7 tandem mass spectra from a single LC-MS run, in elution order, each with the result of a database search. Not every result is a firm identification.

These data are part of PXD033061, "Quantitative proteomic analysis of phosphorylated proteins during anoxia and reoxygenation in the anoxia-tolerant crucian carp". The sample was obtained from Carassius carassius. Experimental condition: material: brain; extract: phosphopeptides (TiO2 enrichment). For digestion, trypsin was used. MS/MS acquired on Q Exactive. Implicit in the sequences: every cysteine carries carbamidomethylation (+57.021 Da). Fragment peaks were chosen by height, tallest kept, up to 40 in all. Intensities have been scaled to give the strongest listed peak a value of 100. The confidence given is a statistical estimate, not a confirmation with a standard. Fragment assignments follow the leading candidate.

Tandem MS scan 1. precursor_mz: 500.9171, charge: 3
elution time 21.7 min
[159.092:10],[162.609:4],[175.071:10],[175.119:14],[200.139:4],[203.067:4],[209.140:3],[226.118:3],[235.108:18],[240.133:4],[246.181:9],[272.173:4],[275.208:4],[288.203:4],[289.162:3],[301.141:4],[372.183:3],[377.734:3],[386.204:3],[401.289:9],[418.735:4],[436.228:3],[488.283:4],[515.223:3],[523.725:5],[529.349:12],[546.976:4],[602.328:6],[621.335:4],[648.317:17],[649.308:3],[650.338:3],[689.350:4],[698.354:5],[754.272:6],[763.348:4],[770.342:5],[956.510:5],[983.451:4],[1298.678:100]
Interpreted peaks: 175.071 a2 | 175.119 y1 | 203.067 b2 | 288.203 y2 | 401.289 y3 | 529.349 y4 | 621.335 y10++ | 956.510 y8 | 1298.678 y11
Peptide call: DSGERPSNEQIIR (fairly high)
Chemical formula: C60H101N21O24

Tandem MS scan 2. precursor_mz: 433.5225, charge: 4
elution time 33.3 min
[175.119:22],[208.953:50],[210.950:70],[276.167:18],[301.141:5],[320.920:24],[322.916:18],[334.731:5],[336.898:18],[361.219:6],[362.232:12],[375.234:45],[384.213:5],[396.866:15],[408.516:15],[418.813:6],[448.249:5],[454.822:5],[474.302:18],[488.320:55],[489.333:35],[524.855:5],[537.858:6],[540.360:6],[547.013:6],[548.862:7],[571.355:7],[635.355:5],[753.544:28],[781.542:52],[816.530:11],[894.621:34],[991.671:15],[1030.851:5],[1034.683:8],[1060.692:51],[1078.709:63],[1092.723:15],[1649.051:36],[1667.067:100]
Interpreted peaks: -
Peptide call: not identified

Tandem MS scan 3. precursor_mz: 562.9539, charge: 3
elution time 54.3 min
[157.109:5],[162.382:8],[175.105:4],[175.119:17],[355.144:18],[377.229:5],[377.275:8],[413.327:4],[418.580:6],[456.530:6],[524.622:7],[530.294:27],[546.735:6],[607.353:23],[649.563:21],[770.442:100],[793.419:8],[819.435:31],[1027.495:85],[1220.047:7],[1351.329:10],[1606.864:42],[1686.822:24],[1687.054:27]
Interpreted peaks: -
Peptide call: no reliable match

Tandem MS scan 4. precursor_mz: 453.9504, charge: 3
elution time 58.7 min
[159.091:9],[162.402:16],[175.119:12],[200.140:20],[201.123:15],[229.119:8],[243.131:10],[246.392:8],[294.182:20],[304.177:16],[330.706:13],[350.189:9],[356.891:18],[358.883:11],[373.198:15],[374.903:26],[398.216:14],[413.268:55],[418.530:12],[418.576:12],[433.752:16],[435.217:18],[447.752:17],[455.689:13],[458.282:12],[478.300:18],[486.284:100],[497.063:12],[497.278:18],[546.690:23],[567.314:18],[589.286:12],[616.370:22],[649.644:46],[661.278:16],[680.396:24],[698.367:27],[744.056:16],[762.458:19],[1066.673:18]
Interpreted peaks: 294.182 y2 | 478.300 y4 | 616.370 y11++ | 762.458 y7 | 1066.673 b10
Peptide call: KDLLKANVAIFK (very low)

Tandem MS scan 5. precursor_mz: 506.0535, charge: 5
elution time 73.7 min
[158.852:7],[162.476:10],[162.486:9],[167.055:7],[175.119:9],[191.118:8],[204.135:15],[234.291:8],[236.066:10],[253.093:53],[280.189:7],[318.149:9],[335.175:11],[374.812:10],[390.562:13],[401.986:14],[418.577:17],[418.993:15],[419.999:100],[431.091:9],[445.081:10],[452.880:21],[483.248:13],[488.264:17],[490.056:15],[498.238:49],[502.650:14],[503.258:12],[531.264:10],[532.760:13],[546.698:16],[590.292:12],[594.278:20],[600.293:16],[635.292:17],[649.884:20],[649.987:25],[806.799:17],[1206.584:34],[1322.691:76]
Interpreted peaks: 204.135 y2 | 253.093 b2 | 318.149 y5++ | 335.175 y3 | 498.238 y4 | 502.650 precursor-NH3^5 | 594.278 b5 | 635.292 y5 | 1322.691 y11
Peptide call: DHEVLHTKEDLKEAFVHYMGK (fairly high)
Chemical formula: C113H172N30O34S
Source protein: ADP-dependent glucokinase isoform X1 (LOC113066584, A0A6P6MEB8)
Protein positions: 99-119

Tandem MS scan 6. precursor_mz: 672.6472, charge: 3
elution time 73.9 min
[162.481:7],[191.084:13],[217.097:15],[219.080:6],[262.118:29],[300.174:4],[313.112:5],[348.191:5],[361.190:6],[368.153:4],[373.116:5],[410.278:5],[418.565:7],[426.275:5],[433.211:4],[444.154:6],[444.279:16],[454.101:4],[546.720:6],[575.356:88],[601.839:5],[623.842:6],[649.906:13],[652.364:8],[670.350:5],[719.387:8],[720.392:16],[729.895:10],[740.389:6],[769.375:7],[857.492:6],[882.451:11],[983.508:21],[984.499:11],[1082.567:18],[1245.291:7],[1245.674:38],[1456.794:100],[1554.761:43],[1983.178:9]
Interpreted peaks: -
Peptide call: unassigned

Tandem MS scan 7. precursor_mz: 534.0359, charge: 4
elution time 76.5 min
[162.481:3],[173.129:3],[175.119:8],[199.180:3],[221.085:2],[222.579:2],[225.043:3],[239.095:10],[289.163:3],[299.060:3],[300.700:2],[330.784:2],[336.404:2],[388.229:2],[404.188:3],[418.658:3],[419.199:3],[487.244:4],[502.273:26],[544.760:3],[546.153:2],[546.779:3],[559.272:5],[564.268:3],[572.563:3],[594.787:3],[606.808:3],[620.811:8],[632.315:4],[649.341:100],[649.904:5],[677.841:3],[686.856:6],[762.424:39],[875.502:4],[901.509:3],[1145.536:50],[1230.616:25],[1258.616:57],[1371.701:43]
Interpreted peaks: 175.119 y1 | 388.229 y3 | 487.244 b9++ | 502.273 y4 | 564.268 b11-NH3++ | 620.811 b12-NH3++ | 632.315 y5-NH3 | 649.341 y5 | 762.424 y6 | 875.502 y7
Peptide call: HKEGLHGVDNGILIFNNVR at M+1 (fairly high)
Chemical formula: C94H150N30O27